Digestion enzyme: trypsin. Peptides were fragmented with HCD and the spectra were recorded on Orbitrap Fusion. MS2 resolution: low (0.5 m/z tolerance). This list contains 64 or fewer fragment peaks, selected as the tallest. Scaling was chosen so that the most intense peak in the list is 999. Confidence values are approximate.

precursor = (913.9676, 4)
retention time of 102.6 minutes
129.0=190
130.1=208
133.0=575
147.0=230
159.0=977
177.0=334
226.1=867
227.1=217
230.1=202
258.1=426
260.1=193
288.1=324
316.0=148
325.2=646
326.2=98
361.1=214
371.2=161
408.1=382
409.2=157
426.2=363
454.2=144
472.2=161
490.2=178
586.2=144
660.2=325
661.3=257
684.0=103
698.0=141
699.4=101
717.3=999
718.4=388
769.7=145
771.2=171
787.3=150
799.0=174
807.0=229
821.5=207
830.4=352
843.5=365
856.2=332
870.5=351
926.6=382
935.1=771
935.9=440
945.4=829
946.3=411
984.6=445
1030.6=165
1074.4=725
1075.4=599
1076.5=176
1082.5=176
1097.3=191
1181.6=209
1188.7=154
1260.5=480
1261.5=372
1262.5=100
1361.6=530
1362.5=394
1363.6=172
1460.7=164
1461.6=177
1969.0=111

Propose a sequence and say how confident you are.
WALSQSNPSALRETVVEVPQVTWEDIGGLEDVK - near certain, 99%

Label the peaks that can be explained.
m/z 129.0: y1-H2O
m/z 147.0: y1
m/z 159.0: imm(W)
m/z 230.1: a2
m/z 258.1: b2
m/z 361.1: y3
m/z 371.2: b3
m/z 472.2: y4-H2O
m/z 490.2: y4
m/z 586.2: b5
m/z 660.2: y6
m/z 699.4: y7-H2O
m/z 717.3: y7
m/z 718.4: y7 iso1
m/z 771.2: b14 2+
m/z 787.3: b7
m/z 830.4: y8
m/z 843.5: y15 2+
m/z 870.5: b16 2+
m/z 935.1: b17 2+
m/z 945.4: y9
m/z 946.3: y9 iso1
m/z 984.6: b18 2+
m/z 1074.4: y10
m/z 1075.4: y10 iso1
m/z 1097.3: b20 2+
m/z 1260.5: y11
m/z 1261.5: y11 iso1
m/z 1361.6: y12
m/z 1362.5: y12 iso1
m/z 1460.7: y13
m/z 1461.6: y13 iso1

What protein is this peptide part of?
Transitional endoplasmic reticulum ATPase (vcp, P23787), residues 454 to 486 (shared; other genes: 3).

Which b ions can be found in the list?
b2, b3, b5, b7, b14, b16, b17, b18 and b20.